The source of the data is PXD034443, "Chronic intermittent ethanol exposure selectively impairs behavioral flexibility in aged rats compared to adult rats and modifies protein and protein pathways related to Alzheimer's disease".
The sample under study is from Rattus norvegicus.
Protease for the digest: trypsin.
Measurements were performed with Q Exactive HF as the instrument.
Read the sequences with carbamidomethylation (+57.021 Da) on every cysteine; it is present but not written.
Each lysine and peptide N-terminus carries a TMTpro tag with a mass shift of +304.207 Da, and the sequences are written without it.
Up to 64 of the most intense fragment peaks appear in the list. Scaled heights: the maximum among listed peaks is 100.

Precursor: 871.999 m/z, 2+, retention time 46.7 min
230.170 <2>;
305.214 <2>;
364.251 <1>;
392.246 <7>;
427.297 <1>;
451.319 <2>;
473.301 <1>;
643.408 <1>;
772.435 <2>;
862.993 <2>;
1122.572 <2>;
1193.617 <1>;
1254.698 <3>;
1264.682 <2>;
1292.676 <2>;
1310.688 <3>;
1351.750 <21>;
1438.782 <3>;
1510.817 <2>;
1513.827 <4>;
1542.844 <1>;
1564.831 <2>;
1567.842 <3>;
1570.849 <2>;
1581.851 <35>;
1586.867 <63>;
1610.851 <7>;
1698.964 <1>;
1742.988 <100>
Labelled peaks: y1 +K = 451.319, y9 = 1254.698, y10 +P = 1351.750, b1 +S = 392.246, b8 = 1122.572, b9 +A = 1193.617, b10 +V = 1292.676, a1 = 364.251, a10 = 1264.682, p-18^2 = 862.993, p = 1742.988, tag ion = 305.214
Sequences that fit:
* SPPGQVTEAVK and a sodium ion in place of a proton (+21.982 Da), position not fixed by the fragments	90%